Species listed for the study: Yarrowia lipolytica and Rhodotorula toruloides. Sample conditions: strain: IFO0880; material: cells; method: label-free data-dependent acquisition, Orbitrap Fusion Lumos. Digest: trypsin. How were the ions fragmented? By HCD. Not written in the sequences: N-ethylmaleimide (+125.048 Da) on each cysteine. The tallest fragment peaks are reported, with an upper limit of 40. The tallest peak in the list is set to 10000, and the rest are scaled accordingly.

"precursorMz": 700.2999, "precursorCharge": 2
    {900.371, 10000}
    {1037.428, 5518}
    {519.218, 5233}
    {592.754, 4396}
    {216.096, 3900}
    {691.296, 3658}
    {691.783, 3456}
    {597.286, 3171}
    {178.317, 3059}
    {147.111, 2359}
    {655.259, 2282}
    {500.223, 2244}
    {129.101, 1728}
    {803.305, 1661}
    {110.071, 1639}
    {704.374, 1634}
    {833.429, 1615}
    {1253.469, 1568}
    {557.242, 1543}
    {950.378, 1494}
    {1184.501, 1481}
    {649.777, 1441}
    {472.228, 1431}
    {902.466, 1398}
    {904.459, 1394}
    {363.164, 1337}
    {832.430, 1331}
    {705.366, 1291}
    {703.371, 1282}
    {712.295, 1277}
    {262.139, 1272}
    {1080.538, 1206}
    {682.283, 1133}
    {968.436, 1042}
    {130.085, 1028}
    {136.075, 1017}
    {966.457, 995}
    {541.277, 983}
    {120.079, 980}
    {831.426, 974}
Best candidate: TNFHGMDFTSDK
How sure: high
Cleavages seen: 9 of 11
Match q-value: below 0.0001
Protein: Small ribosomal subunit protein eS1 (RPS1, A0A511K9V3)
Taxon: Rhodotorula toruloides
Cleavage: one end was not made by the enzyme
Stretches of unproven order: M6-D7, T9-S10
Fragment ions: 147.111 [y1] | 262.139 [y2] | 597.286 [y5] | 900.371 [y8] | 1037.428 [y9] | 519.218 [y9(2+)] | 1184.501 [y10] | 592.754 [y10(2+)] | 649.777 [y11(2+)] | 216.096 [b2] | 363.164 [b3] | 500.223 [b4] | 557.242 [b5] | 803.305 [b7] | 950.378 [b8] | 1253.469 [b11] | 129.101 [y1-H2O] | 130.085 [y1-NH3] | 472.228 [a4] | 691.296 [p-H2O(2+)] | 691.783 [p-NH3(2+)] | 110.071 [immonium H] | 120.079 [immonium F]